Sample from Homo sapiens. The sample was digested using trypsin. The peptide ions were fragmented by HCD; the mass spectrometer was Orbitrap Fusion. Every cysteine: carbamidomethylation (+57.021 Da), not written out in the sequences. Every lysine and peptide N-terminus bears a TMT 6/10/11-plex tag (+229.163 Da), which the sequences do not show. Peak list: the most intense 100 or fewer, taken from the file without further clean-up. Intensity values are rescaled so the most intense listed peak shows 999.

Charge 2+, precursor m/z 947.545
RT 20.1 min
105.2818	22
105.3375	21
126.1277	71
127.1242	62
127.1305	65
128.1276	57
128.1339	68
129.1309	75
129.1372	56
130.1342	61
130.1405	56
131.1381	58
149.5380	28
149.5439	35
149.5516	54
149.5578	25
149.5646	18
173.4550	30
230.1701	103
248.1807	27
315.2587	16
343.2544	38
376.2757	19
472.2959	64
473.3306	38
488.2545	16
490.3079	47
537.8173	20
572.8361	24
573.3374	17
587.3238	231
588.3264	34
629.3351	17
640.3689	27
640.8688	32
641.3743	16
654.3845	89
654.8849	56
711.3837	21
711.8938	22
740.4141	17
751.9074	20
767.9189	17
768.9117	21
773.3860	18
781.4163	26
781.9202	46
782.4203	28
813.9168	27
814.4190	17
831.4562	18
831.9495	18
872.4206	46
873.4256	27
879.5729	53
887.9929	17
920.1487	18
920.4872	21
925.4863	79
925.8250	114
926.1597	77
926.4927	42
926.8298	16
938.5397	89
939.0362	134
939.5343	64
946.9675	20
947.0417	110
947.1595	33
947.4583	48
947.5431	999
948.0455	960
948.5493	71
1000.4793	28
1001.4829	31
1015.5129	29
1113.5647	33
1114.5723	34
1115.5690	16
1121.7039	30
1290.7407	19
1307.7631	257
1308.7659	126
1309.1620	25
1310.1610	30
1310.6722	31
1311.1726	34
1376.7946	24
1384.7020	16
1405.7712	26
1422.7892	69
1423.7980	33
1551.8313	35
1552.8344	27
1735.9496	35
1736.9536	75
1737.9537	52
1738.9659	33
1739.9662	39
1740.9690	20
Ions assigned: [(126.13, "reporter"), (127.12, "reporter"), (127.13, "reporter"), (128.13, "reporter"), (128.13, "reporter"), (129.13, "reporter"), (129.14, "reporter"), (130.13, "reporter"), (130.14, "reporter"), (131.14, "reporter"), (230.17, "tag ion"), (315.26, "a_1"), (343.25, "b_1"), (376.28, "y_1"), (472.30, "b_2"), (473.33, "y_2"), (587.32, "b_3"), (588.33, "b_3 13C"), (654.38, "y_9++"), (654.88, "y_9++ 13C"), (711.38, "b_10++"), (711.89, "y_10++"), (773.39, "b_5"), (879.57, "y_5"), (938.54, "precursor-H2O++"), (939.04, "precursor-NH3++"), (939.53, "precursor-NH3++ 13C"), (947.54, "precursor++"), (948.05, "precursor++ 13C"), (948.55, "precursor++ 13C2"), (1015.51, "b_7"), (1121.70, "y_7"), (1290.74, "y_9-NH3"), (1307.76, "y_9"), (1308.77, "y_9 13C"), (1405.77, "y_10-NH3"), (1422.79, "y_10"), (1423.80, "y_10 13C"), (1551.83, "y_11"), (1552.83, "y_11 13C")]
Plausible peptides:
1) LEN[Deamidated]GELEHIRPK, 0.99
PTMs: deamidation on N3 | Share of listed intensity explained: 69% | Bond coverage: 7 of 11 | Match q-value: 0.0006 | From protein: Platelet-activating factor acetylhydrolase IB subunit alpha1 (PAFAH1B3, Q15102) | Location: 84-95 | Precursor neutral mass: 1893.075 Da | Order taken from the database: G4-E5, L6-E7, H8-R10